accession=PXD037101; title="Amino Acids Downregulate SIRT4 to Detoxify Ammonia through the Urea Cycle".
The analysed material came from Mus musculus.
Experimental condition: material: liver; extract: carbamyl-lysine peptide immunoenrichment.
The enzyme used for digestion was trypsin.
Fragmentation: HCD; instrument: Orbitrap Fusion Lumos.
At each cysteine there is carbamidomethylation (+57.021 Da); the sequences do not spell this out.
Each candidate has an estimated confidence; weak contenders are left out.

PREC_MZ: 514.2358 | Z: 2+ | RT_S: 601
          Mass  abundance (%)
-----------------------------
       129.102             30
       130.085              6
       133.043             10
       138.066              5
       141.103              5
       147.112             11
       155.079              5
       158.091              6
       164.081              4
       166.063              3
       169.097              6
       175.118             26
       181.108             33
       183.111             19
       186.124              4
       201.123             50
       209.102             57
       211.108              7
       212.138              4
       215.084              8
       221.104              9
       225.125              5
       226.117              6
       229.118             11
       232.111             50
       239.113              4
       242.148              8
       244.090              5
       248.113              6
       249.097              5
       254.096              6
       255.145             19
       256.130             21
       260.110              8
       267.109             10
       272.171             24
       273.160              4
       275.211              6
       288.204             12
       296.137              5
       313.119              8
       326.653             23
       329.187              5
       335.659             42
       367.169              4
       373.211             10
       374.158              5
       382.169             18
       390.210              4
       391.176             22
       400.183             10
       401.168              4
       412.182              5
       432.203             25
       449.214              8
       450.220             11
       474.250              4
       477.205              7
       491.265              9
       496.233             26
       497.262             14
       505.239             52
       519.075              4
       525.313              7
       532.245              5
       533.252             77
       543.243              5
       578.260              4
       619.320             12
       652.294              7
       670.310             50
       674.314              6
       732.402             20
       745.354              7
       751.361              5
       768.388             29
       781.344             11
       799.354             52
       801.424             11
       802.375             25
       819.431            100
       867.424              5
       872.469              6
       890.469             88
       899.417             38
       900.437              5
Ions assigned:
mz,ion
133.043,imm(C(cam))
158.091,y(1)-NH3
175.118,y(1)
201.123,a(2)
211.108,b(2)-H2O
229.118,b(2)
239.113,b(4)-H2O(2+)
248.113,b(4)(2+)
255.145,y(2)-NH3
272.171,y(2)
326.653,y(5)-H2O(2+)
335.659,y(5)(2+)
391.176,y(6)-H2O(2+)
400.183,y(6)(2+)
432.203,y(3)
477.205,b(4)-H2O
533.252,y(4)
578.260,b(5)-H2O
652.294,y(5)-H2O
670.310,y(5)
781.344,y(6)-H2O
799.354,y(6)
Putative peptide: EVEHTCPR (0.99)
PTMs: only the fixed ones; Share of listed intensity explained: 35%; Protein: 3'-5' exoribonuclease HELZ2 (Helz2, E9QAM5); Protein's organism: Mus musculus; Neutral mass: 1026.457 Da; Order not fixed by the main ion series: E1-V2
Probable second peptide in the scan: KPGAGEDTPR [z=2] - y(6) 674.314, y(7) 745.354, y(8) 802.375, y(9) 899.417